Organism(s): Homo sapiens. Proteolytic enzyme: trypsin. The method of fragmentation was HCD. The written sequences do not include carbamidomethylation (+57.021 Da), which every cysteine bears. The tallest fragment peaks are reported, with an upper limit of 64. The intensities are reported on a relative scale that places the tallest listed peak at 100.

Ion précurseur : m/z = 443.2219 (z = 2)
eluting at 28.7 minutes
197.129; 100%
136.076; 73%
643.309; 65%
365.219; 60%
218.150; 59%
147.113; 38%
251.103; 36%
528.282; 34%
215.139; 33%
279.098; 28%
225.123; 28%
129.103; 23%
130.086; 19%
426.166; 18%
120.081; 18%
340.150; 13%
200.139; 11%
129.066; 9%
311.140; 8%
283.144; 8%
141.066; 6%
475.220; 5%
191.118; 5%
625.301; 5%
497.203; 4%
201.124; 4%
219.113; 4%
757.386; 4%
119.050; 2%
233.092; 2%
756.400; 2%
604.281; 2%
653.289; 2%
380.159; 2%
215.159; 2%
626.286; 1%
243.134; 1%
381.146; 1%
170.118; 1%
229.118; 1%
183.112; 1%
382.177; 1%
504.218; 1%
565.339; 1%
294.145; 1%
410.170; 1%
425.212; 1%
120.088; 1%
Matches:
#1 ELDYFAK - fair, 70%
#2 ELN[Deamidated]YFAK - speculative, 20%
Precursor neutral mass: 884.429 Da
Labelled peaks for the leading candidate: 136.076 imm Y, 643.309 y5, 365.219 y3, 218.150 y2, 147.113 y1, 251.103 internal DY-CO, 528.282 y4, 215.139 a2, 279.098 internal DY, 225.123 b2-H2O, 129.103 y1-H2O, 130.086 y1-NH3, 426.166 internal DYF, 120.081 imm F, 340.150 b3-H2O, 200.139 y2-H2O, 311.140 internal YF, 283.144 internal YF-CO, 191.118 internal FA-CO, 625.301 y5-H2O, 497.203 internal DYFA, 201.124 y2-NH3, 219.113 internal FA, 756.400 y6, 626.286 y5-NH3, 243.134 b2, 229.118 internal LD, 382.177 internal YFA